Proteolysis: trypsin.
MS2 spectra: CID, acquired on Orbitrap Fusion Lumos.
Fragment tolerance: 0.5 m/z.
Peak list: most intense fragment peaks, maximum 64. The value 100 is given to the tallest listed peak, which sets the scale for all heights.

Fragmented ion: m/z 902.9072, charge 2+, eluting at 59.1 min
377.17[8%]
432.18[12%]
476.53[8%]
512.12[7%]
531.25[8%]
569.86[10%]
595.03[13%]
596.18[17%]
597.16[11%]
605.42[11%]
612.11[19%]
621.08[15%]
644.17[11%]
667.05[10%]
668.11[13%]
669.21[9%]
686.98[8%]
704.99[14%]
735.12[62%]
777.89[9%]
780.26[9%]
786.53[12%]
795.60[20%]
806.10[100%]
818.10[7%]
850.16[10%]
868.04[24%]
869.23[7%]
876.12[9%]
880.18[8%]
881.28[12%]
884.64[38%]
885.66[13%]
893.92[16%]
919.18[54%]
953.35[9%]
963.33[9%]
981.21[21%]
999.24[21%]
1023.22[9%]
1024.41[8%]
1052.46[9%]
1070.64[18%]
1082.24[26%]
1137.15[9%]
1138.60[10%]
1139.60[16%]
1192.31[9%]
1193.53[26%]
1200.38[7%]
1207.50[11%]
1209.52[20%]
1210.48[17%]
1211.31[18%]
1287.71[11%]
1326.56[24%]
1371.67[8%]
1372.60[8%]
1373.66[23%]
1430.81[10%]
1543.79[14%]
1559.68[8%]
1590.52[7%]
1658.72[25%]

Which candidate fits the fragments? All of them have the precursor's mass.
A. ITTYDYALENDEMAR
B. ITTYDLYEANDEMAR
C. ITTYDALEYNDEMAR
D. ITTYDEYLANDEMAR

D, sequence ITTYDEYLANDEMAR. Ion matches (b and y): 10 for A, 11 for B, 9 for C and 13 for D.

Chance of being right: 0.99
Ions assigned:
377.17,y3
621.08,y5
735.12,y6
795.60,y13++
806.10,y7
893.92,parent-H2O++
919.18,y8
981.21,b8-H2O
999.24,b8
1082.24,y9
1211.31,y10
1590.52,y13